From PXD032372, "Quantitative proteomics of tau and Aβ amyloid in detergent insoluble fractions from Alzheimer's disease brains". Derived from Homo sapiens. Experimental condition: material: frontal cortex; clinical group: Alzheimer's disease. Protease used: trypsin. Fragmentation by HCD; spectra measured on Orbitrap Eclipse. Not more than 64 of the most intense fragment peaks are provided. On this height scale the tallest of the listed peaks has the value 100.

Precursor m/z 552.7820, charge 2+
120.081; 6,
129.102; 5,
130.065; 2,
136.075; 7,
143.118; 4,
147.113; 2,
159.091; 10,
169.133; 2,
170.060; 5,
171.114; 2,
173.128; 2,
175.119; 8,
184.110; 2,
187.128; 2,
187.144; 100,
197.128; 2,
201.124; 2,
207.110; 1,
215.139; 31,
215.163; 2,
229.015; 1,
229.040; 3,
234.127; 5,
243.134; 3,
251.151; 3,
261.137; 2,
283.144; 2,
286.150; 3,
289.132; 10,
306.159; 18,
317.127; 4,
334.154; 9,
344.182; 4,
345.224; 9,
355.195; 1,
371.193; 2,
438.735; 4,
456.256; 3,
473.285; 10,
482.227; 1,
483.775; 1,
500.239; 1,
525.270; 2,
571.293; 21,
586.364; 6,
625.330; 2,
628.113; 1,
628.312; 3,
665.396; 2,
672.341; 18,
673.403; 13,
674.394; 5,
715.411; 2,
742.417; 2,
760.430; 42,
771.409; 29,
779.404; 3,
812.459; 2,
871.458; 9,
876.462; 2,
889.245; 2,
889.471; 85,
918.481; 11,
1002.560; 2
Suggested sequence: WFVTPANNR (near certain)
Modifications: none; Monoisotopic mass: 1103.5512 Da; Cleavages seen: 5 of 8; Order not shown by the fragments: P5-N8
Peaks accounted for:
120.081; 6 = imm. F,
129.102; 5 = unassigned,
130.065; 2 = unassigned,
136.075; 7 = unassigned,
143.118; 4 = unassigned,
147.113; 2 = unassigned,
159.091; 10 = imm. W,
169.133; 2 = unassigned,
170.060; 5 = unassigned,
171.114; 2 = unassigned,
173.128; 2 = unassigned,
175.119; 8 = y1+,
184.110; 2 = unassigned,
187.128; 2 = unassigned,
187.144; 100 = unassigned,
197.128; 2 = unassigned,
201.124; 2 = unassigned,
207.110; 1 = unassigned,
215.139; 31 = unassigned,
215.163; 2 = unassigned,
229.015; 1 = unassigned,
229.040; 3 = unassigned,
234.127; 5 = unassigned,
243.134; 3 = unassigned,
251.151; 3 = unassigned,
261.137; 2 = unassigned,
283.144; 2 = unassigned,
286.150; 3 = y5++,
289.132; 10 = unassigned,
306.159; 18 = a2+,
317.127; 4 = unassigned,
334.154; 9 = b2+,
344.182; 4 = unassigned,
345.224; 9 = unassigned,
355.195; 1 = unassigned,
371.193; 2 = unassigned,
438.735; 4 = unassigned,
456.256; 3 = unassigned,
473.285; 10 = unassigned,
482.227; 1 = unassigned,
483.775; 1 = unassigned,
500.239; 1 = unassigned,
525.270; 2 = unassigned,
571.293; 21 = y5+,
586.364; 6 = unassigned,
625.330; 2 = unassigned,
628.113; 1 = unassigned,
628.312; 3 = unassigned,
665.396; 2 = unassigned,
672.341; 18 = y6+,
673.403; 13 = unassigned,
674.394; 5 = unassigned,
715.411; 2 = unassigned,
742.417; 2 = unassigned,
760.430; 42 = unassigned,
771.409; 29 = y7+,
779.404; 3 = unassigned,
812.459; 2 = unassigned,
871.458; 9 = unassigned,
876.462; 2 = unassigned,
889.245; 2 = unassigned,
889.471; 85 = unassigned,
918.481; 11 = y8+,
1002.560; 2 = unassigned
Probable co-eluting peptide: TLESSIQGLR, charge 2, m/z 552.31; its peaks: b2+ 215.139, b3+ 344.182, y3+ 345.224, y4+ 473.285, y5+ 586.364, y7+ 760.430, y8+ 889.471, y9+ 1002.560